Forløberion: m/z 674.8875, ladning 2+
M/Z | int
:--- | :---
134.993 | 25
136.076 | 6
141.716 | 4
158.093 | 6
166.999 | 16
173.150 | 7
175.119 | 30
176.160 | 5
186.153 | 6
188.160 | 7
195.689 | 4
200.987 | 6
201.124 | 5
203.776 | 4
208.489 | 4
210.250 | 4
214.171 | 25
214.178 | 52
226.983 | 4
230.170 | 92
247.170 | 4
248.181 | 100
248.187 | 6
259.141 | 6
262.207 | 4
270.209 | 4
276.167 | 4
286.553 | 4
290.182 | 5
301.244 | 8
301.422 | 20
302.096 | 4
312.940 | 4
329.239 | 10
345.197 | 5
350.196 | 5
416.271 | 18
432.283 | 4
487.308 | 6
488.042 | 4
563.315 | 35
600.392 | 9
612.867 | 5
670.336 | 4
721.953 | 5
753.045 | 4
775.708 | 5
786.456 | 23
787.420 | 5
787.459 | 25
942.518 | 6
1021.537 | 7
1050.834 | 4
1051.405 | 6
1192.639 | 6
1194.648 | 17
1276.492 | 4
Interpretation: [+229.1629]-VSALADLSSTR, probability 0.99
Chemical formula: C54[13C]4H102N15[15N]O20
Precursor mass error: +3.2 ppm
Share of listed intensity explained: 35%
Organism: Mus musculus
Measured neutral mass: 1347.760 Da
Residues whose order the peaks leave open: A5-D6, L7-S9
Explained peaks: y1-NH3 = 158.093, y1 = 175.119, intact tag = 230.170, y2-NH3 = 259.141, y2 = 276.167, a1 = 301.244, b1 = 329.239, b2 = 416.271, b3 = 487.308, y5 = 563.315, b4 = 600.392, b6 = 786.456

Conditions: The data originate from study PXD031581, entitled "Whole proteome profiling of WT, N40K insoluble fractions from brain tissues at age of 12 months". Taxon: Mus musculus. Sample details: run type: fraction series; material: hippocampus; time: 12 months of age; extract: RIPA-insoluble fraction (8 M urea, 2% SDS); tmt mix: wild type and N40K transgenic; fraction: 15. The peptides come from proteins digested with trypsin. The spectra come from Q Exactive HF, and fragmentation was by HCD.